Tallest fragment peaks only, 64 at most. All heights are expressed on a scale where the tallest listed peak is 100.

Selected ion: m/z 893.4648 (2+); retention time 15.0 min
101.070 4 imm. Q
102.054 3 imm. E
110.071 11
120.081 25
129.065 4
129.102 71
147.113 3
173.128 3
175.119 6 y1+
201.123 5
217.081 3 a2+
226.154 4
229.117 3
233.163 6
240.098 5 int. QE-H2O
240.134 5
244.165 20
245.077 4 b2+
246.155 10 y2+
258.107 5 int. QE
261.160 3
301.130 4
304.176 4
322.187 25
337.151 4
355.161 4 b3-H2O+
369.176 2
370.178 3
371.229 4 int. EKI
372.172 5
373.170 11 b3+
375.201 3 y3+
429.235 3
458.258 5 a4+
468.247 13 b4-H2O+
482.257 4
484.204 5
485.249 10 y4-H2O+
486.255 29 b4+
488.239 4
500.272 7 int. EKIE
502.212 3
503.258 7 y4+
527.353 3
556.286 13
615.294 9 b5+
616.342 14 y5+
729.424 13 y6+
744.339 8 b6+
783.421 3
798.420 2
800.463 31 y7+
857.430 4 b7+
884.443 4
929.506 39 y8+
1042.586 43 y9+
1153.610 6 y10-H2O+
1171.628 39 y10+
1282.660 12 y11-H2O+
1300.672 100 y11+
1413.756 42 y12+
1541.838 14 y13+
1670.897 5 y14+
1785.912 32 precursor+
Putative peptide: DEKIEELEALLQEAR, 0.99
PTMs: none
Backbone bonds with an ion: 14 of 14
Precursor neutral mass: 1784.915 Da

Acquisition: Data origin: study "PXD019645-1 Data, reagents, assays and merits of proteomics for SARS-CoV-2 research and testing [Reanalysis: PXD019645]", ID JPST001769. Protein cleavage by trypsin. What were the spectra measured on? Orbitrap Fusion Lumos.